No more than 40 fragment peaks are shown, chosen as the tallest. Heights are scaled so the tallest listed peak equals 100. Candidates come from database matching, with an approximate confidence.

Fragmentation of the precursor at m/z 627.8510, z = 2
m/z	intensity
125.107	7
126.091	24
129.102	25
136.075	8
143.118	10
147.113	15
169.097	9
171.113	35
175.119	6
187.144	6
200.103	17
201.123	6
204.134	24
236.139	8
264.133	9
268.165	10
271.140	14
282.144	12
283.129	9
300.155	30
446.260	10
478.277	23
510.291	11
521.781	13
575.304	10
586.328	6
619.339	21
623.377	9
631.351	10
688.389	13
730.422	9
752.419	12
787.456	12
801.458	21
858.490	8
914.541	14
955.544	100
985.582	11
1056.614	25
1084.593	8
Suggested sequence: [Acetyl]-KEPAVLELEGK
Chance of being right: 99%
Mods: acetylation on the N-terminus
Error: +0.6 ppm
Bond coverage: 9 of 10
Protein match: Adenylyl cyclase-associated protein 1 (CAP1, Q01518)
Species: Homo sapiens
Precursor neutral mass: 1253.687 Da
Order not fixed by the main ion series: L8-E9
Fragment ions: y1-H2O 129.102; a1 143.118; y1 147.113; int PA 169.097; b1 171.113; y2 204.134; int PAV 268.165; b2-H2O 282.144; b2-NH3 283.129; b2 300.155; y4 446.260; y9++ 478.277; int PAVLE 510.291; y5 575.304; prec-NH3++ 619.339; int PAVLEL 623.377; y6 688.389; y7 787.456; y8 858.490; y9 955.544; y10 1084.593

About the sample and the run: The analysed material came from Homo sapiens. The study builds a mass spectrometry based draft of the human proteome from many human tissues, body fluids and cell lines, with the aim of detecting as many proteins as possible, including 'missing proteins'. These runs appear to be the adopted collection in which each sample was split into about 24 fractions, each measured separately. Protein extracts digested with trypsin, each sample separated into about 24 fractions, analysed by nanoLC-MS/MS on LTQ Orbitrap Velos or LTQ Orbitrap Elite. Proteins were subjected to digestion with trypsin. The data were collected using HCD fragmentation.